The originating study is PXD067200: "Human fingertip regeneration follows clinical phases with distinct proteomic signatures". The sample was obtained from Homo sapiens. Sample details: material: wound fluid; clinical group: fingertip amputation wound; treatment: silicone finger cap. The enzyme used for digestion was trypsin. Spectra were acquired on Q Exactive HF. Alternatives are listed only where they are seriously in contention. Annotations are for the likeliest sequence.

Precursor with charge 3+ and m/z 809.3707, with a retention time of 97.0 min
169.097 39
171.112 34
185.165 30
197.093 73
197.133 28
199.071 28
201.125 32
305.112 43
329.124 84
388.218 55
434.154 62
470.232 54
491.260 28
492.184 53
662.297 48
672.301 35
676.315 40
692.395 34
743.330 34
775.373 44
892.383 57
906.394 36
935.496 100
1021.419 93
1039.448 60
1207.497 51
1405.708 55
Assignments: 1021.42 [y(9)]; 329.12 [b(2)]; 470.23 [y(4)]; 492.18 [b(3)]; 1207.50 [y(10)]; 662.30 [b(5)]; 775.37 [b(6)]; 906.39 [y(8)]; 672.30 [y(6)]; 743.33 [y(7)]
Putative IDs:
1) [+27.9949]-HYYIGIIETTWDYASDHGEK, 80%
Neutral mass: 2425.090 Da